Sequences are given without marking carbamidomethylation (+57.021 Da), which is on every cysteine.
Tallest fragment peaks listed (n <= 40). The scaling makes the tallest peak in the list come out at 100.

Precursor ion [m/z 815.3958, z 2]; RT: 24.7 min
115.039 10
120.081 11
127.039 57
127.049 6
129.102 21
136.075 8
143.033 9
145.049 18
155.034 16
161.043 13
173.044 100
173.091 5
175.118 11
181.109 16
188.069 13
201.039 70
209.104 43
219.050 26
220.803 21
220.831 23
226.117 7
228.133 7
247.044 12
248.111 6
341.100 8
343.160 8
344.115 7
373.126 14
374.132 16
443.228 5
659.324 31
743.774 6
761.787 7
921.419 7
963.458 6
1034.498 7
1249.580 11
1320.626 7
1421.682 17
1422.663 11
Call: HATASQLFDHFAER
Assignment confidence: 99%
Alternative assignments: -
Modifications: none
Formula: C72H104N22O22
Calculated mass: 1628.7696 Da
Precursor error: +4.6 ppm
Share of listed intensity explained: 23%
Bond coverage: 7 of 13
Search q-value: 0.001
Protein match: Hexokinase (HK, Q02155)
Protein's organism: Plasmodium falciparum
Observed mass: 1628.777 Da
Peak identities:
immonium F: 120.081
y(1): 175.118
a(2): 181.109
b(2): 209.104
y(5): 659.324
y(7): 921.419
y(8): 1034.498
y(10): 1249.580
y(11): 1320.626
y(12): 1421.682

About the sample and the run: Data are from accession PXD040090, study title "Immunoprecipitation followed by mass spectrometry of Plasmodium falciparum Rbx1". Sample source (organism): Plasmodium falciparum 3D7. Recorded for this sample: treatment: Myc-Trap immunoprecipitation; extract: anti-Myc immunoprecipitate eluate. For digestion, trypsin was used. Instrument: Q Exactive HF, HCD.